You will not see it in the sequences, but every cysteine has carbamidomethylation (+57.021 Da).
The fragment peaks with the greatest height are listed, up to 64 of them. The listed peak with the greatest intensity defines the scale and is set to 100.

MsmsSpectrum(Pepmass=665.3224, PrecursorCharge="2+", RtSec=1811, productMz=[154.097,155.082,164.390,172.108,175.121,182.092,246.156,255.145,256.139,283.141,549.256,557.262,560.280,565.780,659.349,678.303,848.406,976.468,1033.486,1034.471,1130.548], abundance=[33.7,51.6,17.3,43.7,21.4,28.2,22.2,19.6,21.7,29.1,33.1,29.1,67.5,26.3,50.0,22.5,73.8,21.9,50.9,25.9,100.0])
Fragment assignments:
| m/z | ion |
|---|---|
| 1130.55 | y10 |
| 848.41 | y7 |
| 155.08 | PG internal |
| 1033.49 | y9 |
| 172.11 | a2 |
| 549.26 | y4 |
| 283.14 | PGQ internal |
| 557.26 | y10-NH3++ |
| 182.09 | b2-H2O |
| 565.78 | y10++ |
| 678.30 | y5 |
| 976.47 | y8 |
| 175.12 | y1 |
Peptide candidates: {"QAPGQGLEWMGR": 0.99}
Chemical formula: C57H88N18O17S | Calculated monoisotopic mass: 1328.6296 Da | Error: +0.5 ppm | Bond coverage: 7 of 11 | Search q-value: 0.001 | Measured neutral mass: 1328.630 Da | Order not fixed by the main ion series: Q1-A2, G6-L7, W9-G11

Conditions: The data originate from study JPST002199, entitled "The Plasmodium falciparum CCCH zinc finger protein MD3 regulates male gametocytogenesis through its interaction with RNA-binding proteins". Recorded for this sample: organism: Plasmodium falciparum. Digestion of the proteins employed trypsin. The peptide ions were fragmented by HCD.